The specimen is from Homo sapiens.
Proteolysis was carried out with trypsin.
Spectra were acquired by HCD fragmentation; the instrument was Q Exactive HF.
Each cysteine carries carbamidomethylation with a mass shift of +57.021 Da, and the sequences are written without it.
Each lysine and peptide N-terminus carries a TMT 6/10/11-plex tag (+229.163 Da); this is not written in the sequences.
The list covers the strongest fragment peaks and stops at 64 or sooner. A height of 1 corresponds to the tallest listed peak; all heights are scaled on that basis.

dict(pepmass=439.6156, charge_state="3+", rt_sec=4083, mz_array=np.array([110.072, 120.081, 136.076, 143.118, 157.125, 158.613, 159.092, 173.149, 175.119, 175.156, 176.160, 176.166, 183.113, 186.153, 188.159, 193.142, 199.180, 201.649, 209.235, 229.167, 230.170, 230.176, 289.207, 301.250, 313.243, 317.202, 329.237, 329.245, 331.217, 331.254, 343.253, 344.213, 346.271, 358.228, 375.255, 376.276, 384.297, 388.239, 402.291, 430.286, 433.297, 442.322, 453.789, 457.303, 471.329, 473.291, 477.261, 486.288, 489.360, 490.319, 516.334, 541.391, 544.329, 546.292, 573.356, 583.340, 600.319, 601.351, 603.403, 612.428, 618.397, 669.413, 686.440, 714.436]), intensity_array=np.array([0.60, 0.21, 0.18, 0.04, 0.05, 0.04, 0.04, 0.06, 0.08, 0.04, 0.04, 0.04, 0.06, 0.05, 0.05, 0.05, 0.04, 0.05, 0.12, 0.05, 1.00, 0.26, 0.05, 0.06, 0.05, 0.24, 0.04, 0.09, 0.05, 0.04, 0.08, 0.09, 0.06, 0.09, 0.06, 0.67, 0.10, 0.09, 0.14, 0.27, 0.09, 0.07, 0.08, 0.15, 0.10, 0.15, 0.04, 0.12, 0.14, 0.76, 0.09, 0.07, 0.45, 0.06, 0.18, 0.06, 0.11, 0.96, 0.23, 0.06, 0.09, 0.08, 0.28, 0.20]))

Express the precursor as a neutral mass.
A neutral mass of 1315.825 Da follows from (m/z − 1.00728) × 3.

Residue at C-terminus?
Lysine [K].

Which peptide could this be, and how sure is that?
SINGLINK
Confidence: confident

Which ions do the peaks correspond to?
whole tag	230.17
a1	289.21
b1	317.20
y1	376.28
a2	402.29
b2	430.29
y2-17	473.29
y2	490.32
a3	516.33
b3	544.33
a4	573.36
b4-18	583.34
b4	601.35
y3	603.40
a5	686.44
b5	714.44